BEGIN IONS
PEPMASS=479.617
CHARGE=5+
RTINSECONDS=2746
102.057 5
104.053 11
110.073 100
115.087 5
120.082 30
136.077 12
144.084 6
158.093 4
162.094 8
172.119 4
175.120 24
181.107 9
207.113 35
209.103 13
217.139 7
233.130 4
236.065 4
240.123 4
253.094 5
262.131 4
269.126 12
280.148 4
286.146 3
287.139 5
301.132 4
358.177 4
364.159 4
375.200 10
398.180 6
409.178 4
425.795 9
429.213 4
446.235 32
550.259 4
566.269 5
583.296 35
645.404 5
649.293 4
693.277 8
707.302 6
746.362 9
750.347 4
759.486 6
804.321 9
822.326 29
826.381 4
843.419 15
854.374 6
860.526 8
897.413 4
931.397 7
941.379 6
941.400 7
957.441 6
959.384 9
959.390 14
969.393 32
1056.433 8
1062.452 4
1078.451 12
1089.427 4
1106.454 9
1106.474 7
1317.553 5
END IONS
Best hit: SFEREYEDHMLNPYHAAER, 0.99
Formula: C104H148N30O34S | Monoisotopic mass: 2393.0495 Da | Explained intensity: 58% | Bond coverage: 10 of 18 | Organism: Corynebacterium glutamicum | Measured neutral mass: 2393.049 Da
Peaks accounted for: imm M (104.053); imm H (110.073); imm F (120.082); imm Y (136.077); y1-NH3 (158.093); y1 (175.120); int. HA-CO (181.107); a2 (207.113); int. HA (209.103); int. DH (253.094); y2-H2O (286.146); y2-NH3 (287.139); int. YH (301.132); y3-NH3 (358.177); y3 (375.200); y4-NH3 (429.213); y4 (446.235); y5-NH3 (566.269); y5 (583.296); b5 (649.293); y6 (746.362); y7-NH3 (826.381); y7 (843.419); b7 (941.400); y8 (957.441); b8 (1056.433)

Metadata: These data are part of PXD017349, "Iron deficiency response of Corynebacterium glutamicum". The sample analysed here came from Corynebacterium glutamicum ATCC 13032. Recorded for this sample: strain: ATCC 13032; genotype: wild type; material: cells; medium: glucose minimal medium; time: late exponential phase; treatment: regular iron; dose: 36 µM iron. Peptides were produced with trypsin as the protease. Tandem mass spectra were obtained on TripleTOF 6600.